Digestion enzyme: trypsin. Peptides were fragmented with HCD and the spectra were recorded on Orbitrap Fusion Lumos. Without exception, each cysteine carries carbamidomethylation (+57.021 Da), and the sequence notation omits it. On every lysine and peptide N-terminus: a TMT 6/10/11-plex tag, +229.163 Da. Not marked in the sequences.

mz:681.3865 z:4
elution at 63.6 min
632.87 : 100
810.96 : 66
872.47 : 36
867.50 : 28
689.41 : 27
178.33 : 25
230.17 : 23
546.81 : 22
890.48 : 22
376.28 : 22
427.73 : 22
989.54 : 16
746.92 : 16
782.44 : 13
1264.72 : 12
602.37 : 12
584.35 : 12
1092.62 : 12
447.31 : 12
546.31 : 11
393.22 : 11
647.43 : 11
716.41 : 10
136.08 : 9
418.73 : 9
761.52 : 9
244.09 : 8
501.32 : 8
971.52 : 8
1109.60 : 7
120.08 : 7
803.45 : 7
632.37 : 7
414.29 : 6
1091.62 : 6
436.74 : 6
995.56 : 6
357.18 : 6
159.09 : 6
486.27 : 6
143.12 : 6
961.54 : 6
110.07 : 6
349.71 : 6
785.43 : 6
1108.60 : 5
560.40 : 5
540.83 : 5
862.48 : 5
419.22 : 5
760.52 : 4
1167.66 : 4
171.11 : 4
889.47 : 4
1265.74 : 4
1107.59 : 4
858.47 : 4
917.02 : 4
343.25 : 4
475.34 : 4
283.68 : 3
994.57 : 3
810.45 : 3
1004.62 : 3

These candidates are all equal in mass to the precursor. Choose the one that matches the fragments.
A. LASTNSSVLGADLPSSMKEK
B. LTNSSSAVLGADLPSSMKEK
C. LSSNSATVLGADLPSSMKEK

Answer: A

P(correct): 99%
Ion assignments: 143.12 = internal LG-CO, 171.11 = internal LG, 230.17 = cleaved tag, 244.09 = internal GAD, 343.25 = b1, 357.18 = internal LGAD, 376.28 = y1, 414.29 = b2, 501.32 = b3, 540.83 = y5 2+, 584.35 = y6 2+, 602.37 = b4, 632.87 = y7 2+, 689.41 = y8 2+, 716.41 = b5, 746.92 = y9 2+, 782.44 = y10 2+, 785.43 = b6-H2O, 803.45 = b6, 810.96 = y11 2+, 862.48 = a7, 867.50 = y12 2+, 872.47 = b7-H2O, 889.47 = internal PSSMKE, 890.48 = b7, 917.02 = y13 2+, 971.52 = b8-H2O, 989.54 = b8, 995.56 = y15-NH3 2+, 1109.60 = b18 2+, 1167.66 = y6, 1264.72 = y7